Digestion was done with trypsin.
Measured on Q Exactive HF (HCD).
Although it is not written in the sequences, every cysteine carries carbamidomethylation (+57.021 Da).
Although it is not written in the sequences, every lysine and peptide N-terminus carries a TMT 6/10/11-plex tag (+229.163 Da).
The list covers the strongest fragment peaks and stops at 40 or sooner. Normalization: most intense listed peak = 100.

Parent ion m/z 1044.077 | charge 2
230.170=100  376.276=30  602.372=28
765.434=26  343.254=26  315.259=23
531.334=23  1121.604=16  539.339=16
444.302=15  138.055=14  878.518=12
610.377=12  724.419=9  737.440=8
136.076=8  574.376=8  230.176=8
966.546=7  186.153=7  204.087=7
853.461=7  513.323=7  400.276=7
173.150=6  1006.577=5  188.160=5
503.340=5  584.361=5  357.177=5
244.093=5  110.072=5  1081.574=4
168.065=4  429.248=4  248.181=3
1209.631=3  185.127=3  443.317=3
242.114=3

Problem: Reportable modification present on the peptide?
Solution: No, none to report.

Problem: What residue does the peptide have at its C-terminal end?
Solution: Lysine, i.e. K.

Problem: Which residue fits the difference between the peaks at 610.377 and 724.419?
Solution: It works out to 114.042, which fits asparagine (N) (residue mass 114.043).

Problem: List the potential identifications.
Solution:
* ITSAYLQDIENAYK (0.99)

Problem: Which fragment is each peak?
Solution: imm. Y (136.076), cleaved tag (230.170), int(QD) (244.093), a(1) (315.259), b(1) (343.254), int(LQD) (357.177), y(1) (376.276), b(2) (444.302), a(3) (503.340), b(3)-H2O (513.323), b(3) (531.334), y(2) (539.339), a(4) (574.376), b(4)-H2O (584.361), b(4) (602.372), y(3) (610.377), y(4) (724.419), a(5) (737.440), b(5) (765.434), y(5) (853.461), b(6) (878.518), y(6) (966.546), b(7) (1006.577), y(7) (1081.574), b(8) (1121.604), y(8) (1209.631)

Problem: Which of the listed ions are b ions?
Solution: b1, b2, b3, b4, b5, b6, b7 and b8.

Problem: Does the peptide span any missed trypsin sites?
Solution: Missed sites: 0.

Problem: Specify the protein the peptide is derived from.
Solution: NADH dehydrogenase [ubiquinone] 1 alpha subcomplex subunit 10, mitochondrial (NDUFA10, O95299), residues 229 to 242.